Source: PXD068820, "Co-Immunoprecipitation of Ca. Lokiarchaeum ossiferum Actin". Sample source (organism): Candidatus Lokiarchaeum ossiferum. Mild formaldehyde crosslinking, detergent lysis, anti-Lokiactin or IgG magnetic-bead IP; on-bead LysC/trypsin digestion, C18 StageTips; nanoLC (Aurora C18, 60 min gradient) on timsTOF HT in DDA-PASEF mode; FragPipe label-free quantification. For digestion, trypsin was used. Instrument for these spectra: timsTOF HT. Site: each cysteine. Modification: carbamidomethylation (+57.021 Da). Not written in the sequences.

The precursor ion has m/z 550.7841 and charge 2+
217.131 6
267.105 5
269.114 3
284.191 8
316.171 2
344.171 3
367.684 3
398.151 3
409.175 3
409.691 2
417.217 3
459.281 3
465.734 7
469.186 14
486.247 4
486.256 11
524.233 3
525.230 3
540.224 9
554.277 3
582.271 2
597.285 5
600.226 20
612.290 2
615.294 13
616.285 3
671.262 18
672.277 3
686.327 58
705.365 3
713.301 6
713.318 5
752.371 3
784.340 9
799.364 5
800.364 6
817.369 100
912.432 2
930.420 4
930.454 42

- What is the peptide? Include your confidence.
  GIIMAEHMAK
How sure: almost certain

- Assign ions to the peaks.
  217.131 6 unassigned
267.105 5 unassigned
269.114 3 unassigned
284.191 8 unassigned
316.171 2 int IMA
344.171 3 unassigned
367.684 3 b_7-H2O^2
398.151 3 int EHM
409.175 3 unassigned
409.691 2 unassigned
417.217 3 unassigned
459.281 3 unassigned
465.734 7 y_8^2
469.186 14 int MAEH
486.247 4 y_4
486.256 11 unassigned
524.233 3 unassigned
525.230 3 unassigned
540.224 9 unassigned
554.277 3 unassigned
582.271 2 unassigned
597.285 5 y_5-H2O
600.226 20 unassigned
612.290 2 unassigned
615.294 13 y_5
616.285 3 unassigned
671.262 18 unassigned
672.277 3 unassigned
686.327 58 y_6
705.365 3 unassigned
713.301 6 unassigned
713.318 5 unassigned
752.371 3 b_7
784.340 9 unassigned
799.364 5 y_7-H2O
800.364 6 y_7-H2O iso1
817.369 100 y_7
912.432 2 y_8-H2O
930.420 4 unassigned
930.454 42 y_8

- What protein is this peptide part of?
  Adenosylhomocysteinase (ahcY, A0ABY6HV84), residues 292 to 301.